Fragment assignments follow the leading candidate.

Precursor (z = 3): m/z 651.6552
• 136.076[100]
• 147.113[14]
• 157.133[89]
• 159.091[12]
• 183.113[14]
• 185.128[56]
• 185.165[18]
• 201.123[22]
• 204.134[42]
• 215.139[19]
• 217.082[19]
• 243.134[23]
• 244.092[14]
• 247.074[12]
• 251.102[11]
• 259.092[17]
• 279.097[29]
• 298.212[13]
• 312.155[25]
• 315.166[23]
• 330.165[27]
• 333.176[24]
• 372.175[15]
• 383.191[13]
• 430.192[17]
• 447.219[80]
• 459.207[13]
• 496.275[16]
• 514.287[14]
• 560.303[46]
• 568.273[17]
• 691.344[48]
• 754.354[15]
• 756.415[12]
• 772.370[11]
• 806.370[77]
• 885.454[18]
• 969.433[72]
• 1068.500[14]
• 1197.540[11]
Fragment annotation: 136.076 = Y immonium | 147.113 = y1 | 157.133 = a2 | 183.113 = internal-LS-H2O | 185.128 = b2 | 201.123 = internal-LS | 204.134 = y2 | 215.139 = internal-EL-CO | 217.082 = internal-SE | 243.134 = internal-EL | 244.092 = internal-NE | 247.074 = internal-DM | 251.102 = internal-YD-CO | 259.092 = internal-EE | 279.097 = internal-YD | 298.212 = b3 | 312.155 = internal-LSE-H2O | 315.166 = y3-H2O | 330.165 = internal-LSE | 333.176 = y3 | 372.175 = internal-ELE | 430.192 = y4-NH3 | 447.219 = y4 | 459.207 = internal-SELE | 496.275 = b5-H2O | 514.287 = b5 | 560.303 = y5 | 691.344 = y6 | 756.415 = b7 | 806.370 = y7 | 885.454 = b8 | 969.433 = y8 | 1068.500 = y9 | 1197.540 = y10
Candidate sequences:
  AILSELEEVYDMINEGK, 0.99
Modified residues: none | Chemical formula: C85H137N19O31S | Mass error: -0.6 ppm | Bond coverage: 13 of 16 | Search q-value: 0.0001 | Taxon: Acetivibrio thermocellus

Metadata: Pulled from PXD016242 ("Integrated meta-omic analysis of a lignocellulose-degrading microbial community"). Experimental condition: organism: SEM1b microbial consortium (Ruminiclostridium thermocellum, Coprothermobacter proteolyticus, Methanothermobacter thermautotrophicus and others); material: cells from culture; medium: spruce cellulose medium; time: 13 h. Proteins were proteolysed with trypsin. Instrument = Q Exactive; fragmentation = HCD.